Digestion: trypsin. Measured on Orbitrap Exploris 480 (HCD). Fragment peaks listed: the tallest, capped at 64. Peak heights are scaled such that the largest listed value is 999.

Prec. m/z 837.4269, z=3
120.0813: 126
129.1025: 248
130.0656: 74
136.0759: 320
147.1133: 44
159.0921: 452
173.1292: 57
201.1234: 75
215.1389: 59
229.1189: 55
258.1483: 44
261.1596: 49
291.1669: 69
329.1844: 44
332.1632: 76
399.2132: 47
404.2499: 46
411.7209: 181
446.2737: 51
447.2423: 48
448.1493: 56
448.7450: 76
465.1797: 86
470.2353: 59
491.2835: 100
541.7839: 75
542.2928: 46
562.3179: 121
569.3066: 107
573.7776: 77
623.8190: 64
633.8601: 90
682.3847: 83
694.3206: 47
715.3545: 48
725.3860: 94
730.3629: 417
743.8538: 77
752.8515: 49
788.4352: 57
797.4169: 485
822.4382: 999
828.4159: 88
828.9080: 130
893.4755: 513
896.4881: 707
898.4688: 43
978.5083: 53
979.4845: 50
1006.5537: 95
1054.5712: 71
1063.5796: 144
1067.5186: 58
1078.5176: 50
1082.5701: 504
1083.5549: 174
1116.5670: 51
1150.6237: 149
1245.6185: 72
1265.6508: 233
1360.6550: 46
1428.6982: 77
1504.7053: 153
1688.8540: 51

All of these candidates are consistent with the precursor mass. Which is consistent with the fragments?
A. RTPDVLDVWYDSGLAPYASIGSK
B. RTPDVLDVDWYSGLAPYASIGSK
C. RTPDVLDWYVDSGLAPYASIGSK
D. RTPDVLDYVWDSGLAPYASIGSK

A
Ion types: b and y; matched: 30 for A, 25 for B, 26 for C and 25 for D.

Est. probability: 99%
Assignments: y1 at 147.1133, y3 at 291.1669, y4 at 404.2499, y5 at 491.2835, y6 at 562.3179, y7 at 725.3860, y8 at 822.4382, y8 2+ at 411.7209, y9 at 893.4755, y9 2+ at 447.2423, y10 at 1006.5537, y11 at 1063.5796, y12 at 1150.6237, y13 at 1265.6508, y14 at 1428.6982, y20 2+ at 1078.5176, b4 at 470.2353, b5 at 569.3066, b6 at 682.3847, b7 at 797.4169, b7 2+ at 399.2132, b8 at 896.4881, b8 2+ at 448.7450, b9 at 1082.5701, b9 2+ at 541.7839, b10 at 1245.6185, b11 at 1360.6550, b13 at 1504.7053, b13 2+ at 752.8515, b15 at 1688.8540, y1-H2O at 129.1025, b12-H2O 2+ at 715.3545, b13-H2O 2+ at 743.8538, a9 at 1054.5712, int(SI-CO) at 173.1292, int(SI) at 201.1234, int(LD) at 229.1189, int(SGLA) at 329.1844, int(APY) at 332.1632, int(WYD) at 465.1797, Imm-Y at 136.0759, Imm-W at 159.0921